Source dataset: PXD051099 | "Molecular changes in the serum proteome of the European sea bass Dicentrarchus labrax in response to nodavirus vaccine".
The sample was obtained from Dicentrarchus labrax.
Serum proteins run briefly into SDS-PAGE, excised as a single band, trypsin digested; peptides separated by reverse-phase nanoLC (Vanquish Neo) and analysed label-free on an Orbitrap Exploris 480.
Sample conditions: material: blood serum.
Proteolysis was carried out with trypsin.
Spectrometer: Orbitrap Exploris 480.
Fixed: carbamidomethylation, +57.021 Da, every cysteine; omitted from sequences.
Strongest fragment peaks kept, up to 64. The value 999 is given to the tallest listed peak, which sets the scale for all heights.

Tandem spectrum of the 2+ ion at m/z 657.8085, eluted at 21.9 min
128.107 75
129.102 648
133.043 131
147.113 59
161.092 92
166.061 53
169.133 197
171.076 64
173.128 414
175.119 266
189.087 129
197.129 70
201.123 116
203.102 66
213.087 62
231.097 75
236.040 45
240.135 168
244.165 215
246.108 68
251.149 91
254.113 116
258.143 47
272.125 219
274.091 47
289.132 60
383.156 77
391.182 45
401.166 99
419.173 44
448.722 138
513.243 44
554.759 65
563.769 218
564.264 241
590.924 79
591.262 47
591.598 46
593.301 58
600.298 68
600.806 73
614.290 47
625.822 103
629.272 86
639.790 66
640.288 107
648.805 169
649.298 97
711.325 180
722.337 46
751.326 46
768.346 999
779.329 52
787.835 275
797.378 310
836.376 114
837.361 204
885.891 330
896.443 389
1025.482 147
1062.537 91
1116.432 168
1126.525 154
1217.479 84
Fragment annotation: 175.119: y1 +R | 564.264: y4 +TCQ | 711.325: y5 +F | 768.346: y6 +G | 896.443: y7 +K | 448.722: y7^2+ | 1025.482: y8 +E | 513.243: y8^2+ | 1126.525: y9 +T | 563.769: y9^2+ | 614.290: y10^2+ +T | 189.087: b2 +ST | 419.173: b4 +TE | 751.326: y6-17 | 554.759: y9-18^2+ | 171.076: b2-18 | 272.125: b3-18 | 401.166: b4-18 | 161.092: a2 | 391.182: a4 | 648.805: parent-18^2+ | 649.298: parent-17^2+ | 203.102: internal TT | 213.087: internal TE-18 | 231.097: internal TE | 240.135: internal EK-18 | 258.143: internal EK | 133.043: imm. C(cam)
Match: STTEKGFTCQR (prob. 99%)
Elemental formula: C53H87N17O20S; Calculated monoisotopic mass: 1313.6034 Da; Intensity explained: 48%; Cleavages seen: 8 of 10; Protein match: Plasminogen (plg, A0A8C4EPU0); Species: Dicentrarchus labrax; Measured neutral mass: 1313.602 Da; Termini: one end was not made by the enzyme; Residues whose order the peaks leave open: T8-Q10